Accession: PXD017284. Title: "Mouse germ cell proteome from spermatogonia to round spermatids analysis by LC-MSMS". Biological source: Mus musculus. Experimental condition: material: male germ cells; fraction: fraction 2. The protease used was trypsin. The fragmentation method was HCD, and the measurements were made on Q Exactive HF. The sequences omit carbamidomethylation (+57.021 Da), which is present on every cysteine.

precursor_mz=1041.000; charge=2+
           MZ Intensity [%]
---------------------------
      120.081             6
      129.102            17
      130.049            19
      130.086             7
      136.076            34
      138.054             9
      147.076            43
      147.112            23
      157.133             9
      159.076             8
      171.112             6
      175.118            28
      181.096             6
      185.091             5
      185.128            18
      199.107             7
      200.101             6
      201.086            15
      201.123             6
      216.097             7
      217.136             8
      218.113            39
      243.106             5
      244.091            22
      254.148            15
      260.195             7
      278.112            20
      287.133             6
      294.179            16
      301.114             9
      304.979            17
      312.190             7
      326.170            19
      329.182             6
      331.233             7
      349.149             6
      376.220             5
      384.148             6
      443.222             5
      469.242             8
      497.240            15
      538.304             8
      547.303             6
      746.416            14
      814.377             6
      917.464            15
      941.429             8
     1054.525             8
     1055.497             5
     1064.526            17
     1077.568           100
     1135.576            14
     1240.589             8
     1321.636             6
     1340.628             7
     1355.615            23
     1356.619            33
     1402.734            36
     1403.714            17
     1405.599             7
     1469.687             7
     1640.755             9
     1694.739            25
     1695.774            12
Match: YNANTDPLDPSFPVEFVR
P(correct): 0.90
Mods: none; Chemical formula: C95H137N23O30; Matched intensity: 29%; Bonds covered: 6 of 17; Protein: Protein O-mannosyl-transferase 2 (Pomt2, Q8BGQ4); Order not shown by the fragments: Y1-N2, N4-D6, P7-D9, P10-F12, P13-V17
Peak assignments:
* 120.08 = imm(F)
* 136.08 = imm(Y)
* 175.12 = y1
* 278.11 = b2
* 287.13 = internal ANT
* 326.17 = internal DPL
* 349.15 = b3
* 746.42 = y6
* 1077.57 = y9
* 1402.73 = y12